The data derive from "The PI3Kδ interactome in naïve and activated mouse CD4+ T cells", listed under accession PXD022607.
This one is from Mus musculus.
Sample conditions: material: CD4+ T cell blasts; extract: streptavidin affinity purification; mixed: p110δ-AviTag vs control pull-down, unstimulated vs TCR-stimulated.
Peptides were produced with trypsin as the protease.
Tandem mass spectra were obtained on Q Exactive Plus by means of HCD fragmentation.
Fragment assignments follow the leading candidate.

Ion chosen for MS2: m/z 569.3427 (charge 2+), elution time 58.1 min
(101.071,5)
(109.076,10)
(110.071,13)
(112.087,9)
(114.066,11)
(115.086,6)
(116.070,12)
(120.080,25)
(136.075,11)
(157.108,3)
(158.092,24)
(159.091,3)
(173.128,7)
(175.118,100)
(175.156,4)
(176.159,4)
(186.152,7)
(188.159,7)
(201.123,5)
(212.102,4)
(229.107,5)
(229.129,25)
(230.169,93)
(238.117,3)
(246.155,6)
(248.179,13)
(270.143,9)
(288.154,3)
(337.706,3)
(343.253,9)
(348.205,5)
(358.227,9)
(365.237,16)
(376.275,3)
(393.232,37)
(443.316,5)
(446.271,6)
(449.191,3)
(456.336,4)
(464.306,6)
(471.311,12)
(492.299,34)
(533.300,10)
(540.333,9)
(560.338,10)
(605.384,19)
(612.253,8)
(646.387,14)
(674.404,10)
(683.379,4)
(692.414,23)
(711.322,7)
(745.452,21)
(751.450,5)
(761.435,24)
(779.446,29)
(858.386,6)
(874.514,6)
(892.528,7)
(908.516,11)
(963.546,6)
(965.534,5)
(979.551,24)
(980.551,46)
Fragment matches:
y(1) +R	175.118
y(2) +A	246.155
y(4) +SI	446.271
y(5) +S	533.300
y(6) +L	646.387
y(7) +V	745.452
b(1) +[+229.1629]-Y	393.232
b(2) +V	492.299
b(3) +L	605.384
b(4) +S	692.414
b(5) +S	779.446
b(6) +I	892.528
y(1)-H2O	157.108
y(1)-NH3	158.092
y(2)-NH3	229.129
b(4)-H2O	674.404
b(5)-H2O	761.435
b(6)-H2O	874.514
a(1)	365.237
a(2)	464.306
a(5)	751.450
p-H2O^2	560.338
internal-LS-CO	173.128
internal-LS	201.123
internal-LSS-H2O	270.143
internal-LSS	288.154
immonium R-NH3	112.087
immonium Y	136.075
tag ion	230.169
Hits:
1) [+229.1629]-YVLSSIAR (near certain, 99%)
Modifications: a TMT 6/10/11-plex tag on the N-terminus
Elemental formula: C49[13C]4H89N12[15N]O14
Monoisotopic mass: 1136.6756 Da
Precursor mass error: -4.2 ppm
Explained intensity: 65%
Bonds covered: 7 of 7
Protein: Centromere-associated protein E (Cenpe, Q6RT24)
Residues: 2011-2018
Measured neutral mass: 1136.671 Da
Residues whose order the peaks leave open: none